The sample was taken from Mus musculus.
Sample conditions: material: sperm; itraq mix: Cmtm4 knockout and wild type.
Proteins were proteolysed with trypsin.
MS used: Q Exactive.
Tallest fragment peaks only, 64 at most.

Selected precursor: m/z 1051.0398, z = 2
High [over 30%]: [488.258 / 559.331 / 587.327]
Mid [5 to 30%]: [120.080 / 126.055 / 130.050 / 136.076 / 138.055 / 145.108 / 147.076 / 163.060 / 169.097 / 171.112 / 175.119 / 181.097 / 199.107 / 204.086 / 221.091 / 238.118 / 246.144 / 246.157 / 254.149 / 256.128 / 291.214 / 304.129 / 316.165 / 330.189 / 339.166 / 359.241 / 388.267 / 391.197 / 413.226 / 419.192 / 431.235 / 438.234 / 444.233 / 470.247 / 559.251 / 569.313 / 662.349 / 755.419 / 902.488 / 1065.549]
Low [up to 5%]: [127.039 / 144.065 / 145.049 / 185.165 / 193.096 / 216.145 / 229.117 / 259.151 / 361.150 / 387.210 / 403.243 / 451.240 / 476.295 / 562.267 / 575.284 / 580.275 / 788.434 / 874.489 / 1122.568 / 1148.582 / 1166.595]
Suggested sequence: [iTRAQ4plex]-AGGTGVPAFYTPTGYGTLVQ (confidence 0.99)
Modifications: an iTRAQ 4-plex tag on the N-terminus
Elemental formula: C94[13C]3H145N22[15N]O29
Calculated monoisotopic mass: 2100.0650 Da
Bond coverage: 11 of 19
Protein match: Succinyl-CoA:3-ketoacid coenzyme A transferase 2A, mitochondrial (Oxct2a, Q9JJN4)
Protein positions: 147-166
Organism: Mus musculus
Peptide ends: one end was not made by the enzyme
Stretches of unproven order: P7-A8, P12-L18
Fragment ions: imm F (120.080); y1-NH3 (130.050); imm Y (136.076); intact tag (145.108); y1 (147.076); PA internal (169.097); TP-CO internal (171.112); TP-H2O internal (181.097); GY-CO internal (193.096); TP internal (199.107); b1 (216.145); GY internal (221.091); y2-NH3 (229.117); PTG-H2O internal (238.118); y2 (246.144); GVP internal (254.149); PTG internal (256.128); PAF internal (316.165); b3 (330.189); a4 (403.243); b4-H2O (413.226); PTGY internal (419.192); b4 (431.235); b5-H2O (470.247); b5 (488.258); a6 (559.331); b6-H2O (569.313); PAFYT internal (580.275); b6 (587.327); y6-H2O (662.349); b8 (755.419); a9 (874.489); b9 (902.488); b10 (1065.549); b11-H2O (1148.582); b11 (1166.595)